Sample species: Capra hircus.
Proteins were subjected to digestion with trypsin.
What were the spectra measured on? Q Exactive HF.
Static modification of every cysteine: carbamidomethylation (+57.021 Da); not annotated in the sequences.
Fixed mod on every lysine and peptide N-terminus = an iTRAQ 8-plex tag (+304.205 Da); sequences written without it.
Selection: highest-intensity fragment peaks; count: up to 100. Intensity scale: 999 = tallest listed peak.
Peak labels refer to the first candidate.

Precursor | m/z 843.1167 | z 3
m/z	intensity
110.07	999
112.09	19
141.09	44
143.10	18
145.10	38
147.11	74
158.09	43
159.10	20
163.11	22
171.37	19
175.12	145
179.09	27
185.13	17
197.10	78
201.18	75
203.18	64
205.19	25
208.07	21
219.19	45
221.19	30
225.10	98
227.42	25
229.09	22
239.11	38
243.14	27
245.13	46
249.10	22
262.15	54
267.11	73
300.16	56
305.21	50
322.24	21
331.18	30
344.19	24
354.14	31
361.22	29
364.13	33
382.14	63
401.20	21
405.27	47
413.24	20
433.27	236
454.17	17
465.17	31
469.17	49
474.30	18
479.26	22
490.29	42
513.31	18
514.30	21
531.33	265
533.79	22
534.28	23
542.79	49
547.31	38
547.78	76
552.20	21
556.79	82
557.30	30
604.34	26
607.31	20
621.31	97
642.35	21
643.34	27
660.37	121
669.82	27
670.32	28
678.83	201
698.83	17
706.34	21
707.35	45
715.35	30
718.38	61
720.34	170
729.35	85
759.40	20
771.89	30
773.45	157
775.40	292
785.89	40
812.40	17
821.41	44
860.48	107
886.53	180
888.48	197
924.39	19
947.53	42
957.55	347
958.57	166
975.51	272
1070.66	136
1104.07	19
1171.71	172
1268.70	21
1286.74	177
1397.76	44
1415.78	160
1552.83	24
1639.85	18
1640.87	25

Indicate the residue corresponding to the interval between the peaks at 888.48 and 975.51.
The observed gap, 87.03, agrees with the residue mass of serine (S), 87.03.

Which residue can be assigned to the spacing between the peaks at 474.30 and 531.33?
The match is glycine (G): gap 57.03, residue mass 57.02.

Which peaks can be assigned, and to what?
175.12  y1 +R
262.15  y2 +S
361.22  y3 +V
474.30  y4 +L
531.33  y5 +G
660.37  y6 +E
773.45  y7 +L
886.53  y8 +L
1070.66  y10 +LA
1171.71  y11 +T
1286.74  y12 +D
1415.78  y13 +E
1552.83  y14 +H
1639.85  y15 +S
433.27  b1 +Q
490.29  b2 +G
547.31  b3 +G
604.34  b4 +G
718.38  b6 +GG
775.40  b7 +G
888.48  b8 +L
975.51  b9 +S
556.79  b10 2+ +H
621.31  b11 2+ +E
678.83  b12 2+ +D
729.35  b13 2+ +T
785.89  b14 2+ +L
821.41  b15 2+ +A
158.09  y1-NH3
245.13  y2-NH3
344.19  y3-NH3
513.31  y5-H2O
514.30  y5-NH3
642.35  y6-H2O
1397.76  y13-H2O
643.34  b5-H2O
547.78  b10-H2O 2+
669.82  b12-H2O 2+
670.32  b12-NH3 2+
720.34  b13-H2O 2+
812.40  b15-H2O 2+
405.27  a1
860.48  a8
185.13  LA internal
197.10  SH-CO internal
225.10  SH internal
229.09  GGGG internal
239.11  HE-CO internal
243.14  LE internal
249.10  HE-H2O internal
267.11  HE internal
300.16  LEG internal
354.14  SHE internal
364.13  HED-H2O internal
382.14  HED internal
401.20  DTLA internal
413.24  LLEG internal
469.17  SHED internal
110.07  imm(H)
112.09  imm(R-NH3)

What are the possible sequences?
QGGGGGGLSHEDTLALLEGLVSR
Reliability: almost certain, 99%

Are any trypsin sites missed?
It has none.

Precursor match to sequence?
Calculation gives m/z 843.1188, hence an error of -2.5 ppm.

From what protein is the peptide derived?
SUN domain-containing protein (A0A8C2SH25), residues 397 to 419; it is shared, with other genes numbering 2.